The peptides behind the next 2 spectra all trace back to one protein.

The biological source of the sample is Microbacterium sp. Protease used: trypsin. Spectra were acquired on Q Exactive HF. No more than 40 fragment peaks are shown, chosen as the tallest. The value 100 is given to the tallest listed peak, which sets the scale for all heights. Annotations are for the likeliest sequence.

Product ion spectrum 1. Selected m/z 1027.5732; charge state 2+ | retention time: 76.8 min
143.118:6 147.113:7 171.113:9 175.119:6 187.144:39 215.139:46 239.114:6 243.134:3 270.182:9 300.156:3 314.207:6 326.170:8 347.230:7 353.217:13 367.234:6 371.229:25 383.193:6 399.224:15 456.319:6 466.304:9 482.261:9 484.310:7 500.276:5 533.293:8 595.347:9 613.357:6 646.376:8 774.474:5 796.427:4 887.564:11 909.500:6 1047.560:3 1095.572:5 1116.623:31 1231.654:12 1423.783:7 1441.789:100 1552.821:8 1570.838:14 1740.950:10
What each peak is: y1 147.113, y3 347.230, y5 533.293, y6 646.376, y7 774.474, y8 887.564, y11 1116.623, y12 1231.654, y14 1441.789, y15 1570.838, y17 1740.950, b2 215.139, b3 314.207, b4 371.229, b5 484.310, b6 613.357, y14-18 1423.783, y15-18 1552.821, b4-18 353.217, b5-18 466.304, b6-18 595.347, a2 187.144, a5 456.319, GL-28 internal 143.118, GL internal 171.113, LE internal 243.134, IVG internal 270.182, GLE internal 300.156, PLD internal 326.170, PLDG internal 383.193, VGLE internal 399.224
Plausible peptides:
- TIVGLEPLDGGDLKIGETVK 0.99

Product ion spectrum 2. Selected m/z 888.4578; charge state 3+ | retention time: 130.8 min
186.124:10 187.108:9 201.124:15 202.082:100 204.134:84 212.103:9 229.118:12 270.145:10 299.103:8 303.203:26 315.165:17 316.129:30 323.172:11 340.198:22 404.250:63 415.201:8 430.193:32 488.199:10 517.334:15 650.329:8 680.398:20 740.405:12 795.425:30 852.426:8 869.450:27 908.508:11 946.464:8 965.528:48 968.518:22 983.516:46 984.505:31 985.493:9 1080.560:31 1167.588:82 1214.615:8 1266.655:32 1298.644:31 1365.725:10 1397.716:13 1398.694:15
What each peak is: y2 204.134, y3 303.203, y4 404.250, y5 517.334, y6 680.398, y7 795.425, y8 908.508, y9 965.528, y10 1080.560, y11 1167.588, y12 1266.655, y13 1365.725, b2 202.082, b3 315.165, b4 430.193, b9 983.516, b11 1298.644, b12 1397.716, y2-18 186.124, y2-17 187.108, b8-18 852.426, TV internal 201.124, PN internal 212.103, ID internal 229.118, WE internal 316.129, PNK internal 340.198, WEV internal 415.201, PNKTLW internal 740.405
Plausible peptides:
- SNIDPNKTLWEVVSDGLDYITVGK 0.99

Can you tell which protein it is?
Energy-dependent translational throttle protein EttA (ettA, A0ACD4B1E5, Microbacterium maritypicum).

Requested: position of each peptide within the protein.
TIVGLEPLDGGDLKIGETVK (367-386), SNIDPNKTLWEVVSDGLDYITVGK (395-418).

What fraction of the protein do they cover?
The protein has 559 residues and they cover 44 of them (8%).